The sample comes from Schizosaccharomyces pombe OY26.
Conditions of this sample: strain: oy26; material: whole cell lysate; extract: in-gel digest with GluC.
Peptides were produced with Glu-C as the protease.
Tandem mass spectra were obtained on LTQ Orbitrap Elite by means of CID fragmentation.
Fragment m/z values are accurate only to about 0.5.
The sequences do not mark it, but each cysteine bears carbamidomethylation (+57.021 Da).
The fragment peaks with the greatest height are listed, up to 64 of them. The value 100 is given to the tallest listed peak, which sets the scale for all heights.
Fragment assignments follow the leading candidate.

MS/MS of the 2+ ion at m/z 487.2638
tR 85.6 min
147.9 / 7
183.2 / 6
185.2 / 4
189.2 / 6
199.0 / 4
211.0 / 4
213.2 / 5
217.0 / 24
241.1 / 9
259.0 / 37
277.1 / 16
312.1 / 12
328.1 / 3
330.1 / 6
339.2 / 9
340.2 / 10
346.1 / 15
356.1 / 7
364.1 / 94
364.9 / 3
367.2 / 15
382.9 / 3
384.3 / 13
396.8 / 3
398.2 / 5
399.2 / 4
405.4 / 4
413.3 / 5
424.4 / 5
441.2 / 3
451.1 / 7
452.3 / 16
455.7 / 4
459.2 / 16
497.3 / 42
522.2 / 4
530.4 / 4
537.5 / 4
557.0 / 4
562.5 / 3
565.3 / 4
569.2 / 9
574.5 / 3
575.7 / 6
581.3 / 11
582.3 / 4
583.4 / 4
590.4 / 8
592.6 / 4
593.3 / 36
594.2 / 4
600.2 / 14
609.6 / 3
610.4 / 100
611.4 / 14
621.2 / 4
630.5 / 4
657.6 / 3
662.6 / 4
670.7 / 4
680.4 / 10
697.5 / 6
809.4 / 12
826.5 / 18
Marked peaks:
610.4  b6+
364.1  y3+
497.3  b5+
593.3  b6-NH3+
826.5  b8+
277.1  y2+
459.2  y4-H2O+
346.1  y3-H2O+
367.2  b4-NH3+
611.4  b6+ 13C
384.3  b4+
809.4  b8-NH3+
680.4  b7-NH3+
697.5  b7+
213.2  b2+
594.2  b6-NH3+ 13C
185.2  a2+
Match: VIGNIISEE (99%)
Formula: C42H72N10O16
Precursor error: +0.3 ppm
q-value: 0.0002
Measured neutral mass: 972.513 Da
Order not fixed by the main ion series: V1-I2, G3-N4